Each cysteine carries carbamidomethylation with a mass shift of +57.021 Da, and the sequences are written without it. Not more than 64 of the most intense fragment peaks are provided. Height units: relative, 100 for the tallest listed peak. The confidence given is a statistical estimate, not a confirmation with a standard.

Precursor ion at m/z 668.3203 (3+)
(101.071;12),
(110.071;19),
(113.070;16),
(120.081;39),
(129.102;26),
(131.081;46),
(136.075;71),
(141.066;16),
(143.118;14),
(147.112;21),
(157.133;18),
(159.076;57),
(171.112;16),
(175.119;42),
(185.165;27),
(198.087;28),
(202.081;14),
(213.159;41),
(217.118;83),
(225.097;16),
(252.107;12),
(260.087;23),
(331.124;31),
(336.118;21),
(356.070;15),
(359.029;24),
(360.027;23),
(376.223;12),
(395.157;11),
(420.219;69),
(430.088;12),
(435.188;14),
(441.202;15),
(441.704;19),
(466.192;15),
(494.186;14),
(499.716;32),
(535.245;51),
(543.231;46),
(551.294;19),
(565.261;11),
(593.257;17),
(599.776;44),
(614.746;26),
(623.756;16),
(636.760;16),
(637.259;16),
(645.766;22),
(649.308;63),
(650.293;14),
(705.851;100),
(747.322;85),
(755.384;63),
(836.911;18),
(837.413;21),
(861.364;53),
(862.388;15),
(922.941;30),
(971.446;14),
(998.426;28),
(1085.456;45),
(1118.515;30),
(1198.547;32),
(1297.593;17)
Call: ASGDYVIVISHNPDN[+0.9840]GTSR
Match confidence: confident
Runners-up: none found
Elemental formula: C84H131N25O32 | Calculated mass: 2001.9392 Da | Mass error: -0.1 ppm | Explained intensity: 70% | Taxon: Marchantia polymorpha | Measured neutral mass: 2001.939 Da
Assignments: y1 = 175.119; y4 = 420.219; y5 = 535.245; y7 = 747.322; y8 = 861.364; y9 = 998.426; y9 2+ = 499.716; y10 = 1085.456; y10 2+ = 543.231; y11 = 1198.547; y11 2+ = 599.776; y12 2+ = 649.308; y13 2+ = 705.851; y14 2+ = 755.384; y15 2+ = 836.911; y17 2+ = 922.941; b2 = 159.076; b4 = 331.124; b5 = 494.186; b6 = 593.257; b2-H2O = 141.066; b3-H2O = 198.087; b17-H2O 2+ = 862.388; a2 = 131.081; a5 = 466.192; a6 = 565.261; int. VI-CO = 185.165; int. VI = 213.159; int. SH = 225.097; int. HN = 252.107; int. SGD = 260.087; int. GDY = 336.118; int. YVI = 376.223; int. GDYV = 435.188; Imm-H = 110.071; Imm-Y = 136.075; y15 2+ iso1 = 837.413

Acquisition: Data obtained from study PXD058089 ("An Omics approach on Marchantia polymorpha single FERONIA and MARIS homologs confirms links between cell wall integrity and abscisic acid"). organism=Marchantia polymorpha. The sample: run type: fraction series; material: thallus with rhizoids; pooled conditions: Tak-1, Tak-2, Mpfer-1, Mpmri-1; extract: strong cation exchange fractionation; fraction: SCX fraction 5. Peptides were generated by digestion with trypsin. The measurements used Q Exactive Plus as the mass spectrometer and HCD for fragmentation.